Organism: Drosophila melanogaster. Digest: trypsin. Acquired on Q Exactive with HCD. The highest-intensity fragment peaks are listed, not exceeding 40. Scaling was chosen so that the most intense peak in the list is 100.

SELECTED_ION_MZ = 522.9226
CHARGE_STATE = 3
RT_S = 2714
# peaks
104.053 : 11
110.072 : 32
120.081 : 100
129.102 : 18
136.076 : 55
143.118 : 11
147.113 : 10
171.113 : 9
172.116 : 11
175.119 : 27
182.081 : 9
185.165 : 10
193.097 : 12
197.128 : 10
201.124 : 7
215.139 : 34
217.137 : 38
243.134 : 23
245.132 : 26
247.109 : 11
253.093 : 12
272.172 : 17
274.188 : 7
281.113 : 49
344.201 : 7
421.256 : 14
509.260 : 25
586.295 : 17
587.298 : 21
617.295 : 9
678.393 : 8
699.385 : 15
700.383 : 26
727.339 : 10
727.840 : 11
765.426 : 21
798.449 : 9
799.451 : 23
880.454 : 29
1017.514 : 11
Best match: LGYSEHDSSAVFVR
P(correct): 0.99
Modifications: none
Elemental formula: C69H103N19O23
Calculated mass: 1565.7474 Da
Bonds covered: 10 of 13
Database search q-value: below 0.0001
Species: Drosophila melanogaster
Precursor neutral mass: 1565.746 Da
Assignments: 110.072 (immonium H), 120.081 (immonium F), 136.076 (immonium Y), 143.118 (a2), 171.113 (b2), 175.119 (y1), 253.093 (int(HD)), 274.188 (y2), 421.256 (y3), 509.260 (y9 2+), 617.295 (y11 2+), 678.393 (y6), 727.339 (y13 2+), 727.840 (y13 2+ 13C), 765.426 (y7), 880.454 (y8), 1017.514 (y9)